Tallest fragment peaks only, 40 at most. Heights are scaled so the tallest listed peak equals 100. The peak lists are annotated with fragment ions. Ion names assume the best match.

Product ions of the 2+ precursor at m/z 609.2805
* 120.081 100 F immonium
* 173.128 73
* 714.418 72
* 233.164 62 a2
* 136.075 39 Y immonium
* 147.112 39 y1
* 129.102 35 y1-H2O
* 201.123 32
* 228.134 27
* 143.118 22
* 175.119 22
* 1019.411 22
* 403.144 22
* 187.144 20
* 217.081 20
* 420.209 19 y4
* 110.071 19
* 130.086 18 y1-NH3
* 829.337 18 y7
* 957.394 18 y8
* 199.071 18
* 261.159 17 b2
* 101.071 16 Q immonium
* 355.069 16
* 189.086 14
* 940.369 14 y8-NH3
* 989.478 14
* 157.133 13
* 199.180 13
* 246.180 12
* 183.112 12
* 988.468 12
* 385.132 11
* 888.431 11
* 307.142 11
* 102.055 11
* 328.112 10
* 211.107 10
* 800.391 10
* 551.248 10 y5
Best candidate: LFQDYMSADK
How sure: 0.99
Modified residues: none
Elemental formula: C54H80N12O18S
Error: +2.5 ppm
Cleavages seen: 5 of 9
Neutral mass: 1216.546 Da
Order taken from the database: L1-F2, D4-Y5, S7-D9

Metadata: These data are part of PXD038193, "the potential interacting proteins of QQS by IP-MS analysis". The material is from Arabidopsis thaliana. Recorded for this sample: material: anthers; time: flower stage 12-15; genotype: QQS overexpression (35S:QQS-Flag); extract: anti-FLAG immunoprecipitation. The proteins were cleaved with trypsin. Instrument used: LTQ. Fragmentation used: HCD.